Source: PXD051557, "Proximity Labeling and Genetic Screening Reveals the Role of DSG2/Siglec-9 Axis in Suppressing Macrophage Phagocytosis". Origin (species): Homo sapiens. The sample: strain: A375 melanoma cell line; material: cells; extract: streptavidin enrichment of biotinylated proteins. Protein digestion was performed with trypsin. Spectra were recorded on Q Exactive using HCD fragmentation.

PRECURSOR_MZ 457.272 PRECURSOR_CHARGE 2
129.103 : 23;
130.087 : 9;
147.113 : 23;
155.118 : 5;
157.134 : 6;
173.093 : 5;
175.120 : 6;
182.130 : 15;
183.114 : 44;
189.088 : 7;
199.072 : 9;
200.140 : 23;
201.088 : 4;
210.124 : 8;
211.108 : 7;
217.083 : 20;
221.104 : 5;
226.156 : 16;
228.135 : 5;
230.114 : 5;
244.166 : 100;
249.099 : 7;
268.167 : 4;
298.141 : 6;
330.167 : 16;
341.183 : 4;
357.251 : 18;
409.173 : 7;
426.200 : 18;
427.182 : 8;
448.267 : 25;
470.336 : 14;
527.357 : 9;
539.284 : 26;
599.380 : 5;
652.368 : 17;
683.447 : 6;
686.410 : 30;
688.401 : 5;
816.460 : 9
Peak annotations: 147.113 -> y1 +K | 244.166 -> y2 +P | 357.251 -> y3 +L | 470.336 -> y4 +I | 599.380 -> y5 +E | 686.410 -> y6 +S | 228.135 -> b2 +QV | 129.103 -> y1-H2O | 130.087 -> y1-NH3 | 226.156 -> y2-H2O | 210.124 -> b2-H2O | 211.108 -> b2-NH3 | 298.141 -> b3-NH3 | 426.200 -> b4-H2O | 427.182 -> b4-NH3 | 539.284 -> b5-H2O | 652.368 -> b6-H2O | 200.140 -> a2 | 448.267 -> parent-H2O^2 | 189.088 -> internal SE-CO | 199.072 -> internal SE-H2O | 217.083 -> internal SE | 330.167 -> internal SEI
Ranking: {"QVSEILPK": "99%"}
Formula: C41H72N10O13
Monoisotopic mass: 912.5280 Da
Backbone bonds with an ion: 6 of 7
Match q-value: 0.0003
From protein: Isoform 3 of Ligand-dependent corepressor (LCOR, Q96JN0-3)
Taxon: Homo sapiens